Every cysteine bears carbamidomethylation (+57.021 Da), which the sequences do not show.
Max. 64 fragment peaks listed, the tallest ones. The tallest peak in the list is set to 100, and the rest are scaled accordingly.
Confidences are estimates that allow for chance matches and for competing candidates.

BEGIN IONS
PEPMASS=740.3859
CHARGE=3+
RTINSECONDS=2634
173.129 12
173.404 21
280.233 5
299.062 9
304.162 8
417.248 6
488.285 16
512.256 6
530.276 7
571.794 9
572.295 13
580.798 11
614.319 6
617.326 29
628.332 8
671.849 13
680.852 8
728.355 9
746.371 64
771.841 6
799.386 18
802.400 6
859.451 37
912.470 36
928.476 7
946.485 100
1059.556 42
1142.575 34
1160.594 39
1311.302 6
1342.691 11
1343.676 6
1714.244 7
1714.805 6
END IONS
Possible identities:
- SLDKPEEIFTISLEEAIER (prob. 99%)
Modified residues: none
Precursor mass error: -0.5 ppm
Matched intensity: 88%
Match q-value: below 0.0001
Species: Ferrimicrobium acidiphilum
Neutral mass: 2218.136 Da
Peak labels:
173.129  a2
304.162  y2
417.248  y3
488.285  y4
530.276  b9^2+
571.794  b10-H2O^2+
572.295  y10-NH3^2+
580.798  b10^2+
617.326  y5
628.332  b11-H2O^2+
671.849  b12-H2O^2+
680.852  b12^2+
728.355  y6-H2O
746.371  y6
799.386  b7
859.451  y7
912.470  b8
928.476  y8-H2O
946.485  y8
1059.556  b9
1142.575  b10-H2O
1160.594  b10
1342.691  b12-H2O
1343.676  b12-NH3

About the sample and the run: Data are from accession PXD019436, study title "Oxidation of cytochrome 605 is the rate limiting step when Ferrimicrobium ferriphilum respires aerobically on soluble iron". organism=Ferrimicrobium acidiphilum DSM 19497. The sample: strain: DSM 19497; material: cells. The peptides result from digestion with trypsin. These are HCD spectra acquired on Orbitrap Fusion.